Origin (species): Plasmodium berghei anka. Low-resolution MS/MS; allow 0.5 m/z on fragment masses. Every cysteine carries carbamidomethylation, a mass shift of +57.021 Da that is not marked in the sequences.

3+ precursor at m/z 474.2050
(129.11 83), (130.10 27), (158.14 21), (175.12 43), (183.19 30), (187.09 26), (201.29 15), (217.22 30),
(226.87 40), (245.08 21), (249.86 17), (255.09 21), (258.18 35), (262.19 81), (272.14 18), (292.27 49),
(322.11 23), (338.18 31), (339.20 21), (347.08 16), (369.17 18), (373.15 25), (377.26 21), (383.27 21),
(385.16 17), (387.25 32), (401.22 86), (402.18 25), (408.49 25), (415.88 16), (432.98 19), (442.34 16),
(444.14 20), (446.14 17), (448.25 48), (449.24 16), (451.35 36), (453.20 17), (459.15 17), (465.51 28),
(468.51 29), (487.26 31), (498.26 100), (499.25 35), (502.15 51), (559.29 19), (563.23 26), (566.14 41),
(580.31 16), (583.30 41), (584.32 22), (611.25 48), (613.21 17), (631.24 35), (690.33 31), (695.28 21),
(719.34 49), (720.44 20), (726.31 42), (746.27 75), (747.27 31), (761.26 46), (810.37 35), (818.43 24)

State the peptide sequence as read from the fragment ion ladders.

A precursor at m/z 474.2050 with charge 3+ means a neutral mass of 1419.593 Da.

y series (read from the C-terminus; start 19.018, water plus a proton):
y1 175.12: +156.10 = R
y2 322.11: +146.99 = possibly F, or M(+15.99)
y3 451.35: +129.24 = E
y4 566.14: +114.79 = D
y5 695.28: +129.14 = E
y6 810.37: +115.09 = D
Step from the final y ion to the whole peptide (MH+): 610.23 = a gap that this step does not resolve

b fragments, read from the N-terminus, starting with one proton (1.007):
b2 272.14: +271.13 = tentatively D + R, order unknown
b3 401.22: +129.08 = E
b4 498.26: +97.04 = P
b5 611.25: +112.99 = L/I
b6 726.31: +115.06 = D

Result: [271.13 Da]EPLDEDE[146.99 Da]R, incomplete where a mass is shown. I and L are not distinguished.

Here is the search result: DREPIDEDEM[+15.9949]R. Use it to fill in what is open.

DR accounts for the 271.13 gap (calc. 271.128).
M[+15.9949] accounts for the 146.99 gap (calc. 147.035).
Its calculated mass is 1419.594 Da, and the precursor gives 1419.593.

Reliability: 0.99
Interpreted peaks: 158.14 y1-NH3, 175.12 y1, 201.29 b3(2+), 249.86 b4(2+), 255.09 b2-NH3, 272.14 b2, 322.11 y2, 373.15 a3, 383.27 b3-H2O, 401.22 b3, 402.18 b3 iso1, 451.35 y3, 468.51 parent-H2O(3+), 498.26 b4, 499.25 b4 iso1, 566.14 y4, 611.25 b5, 695.28 y5, 726.31 b6, 810.37 y6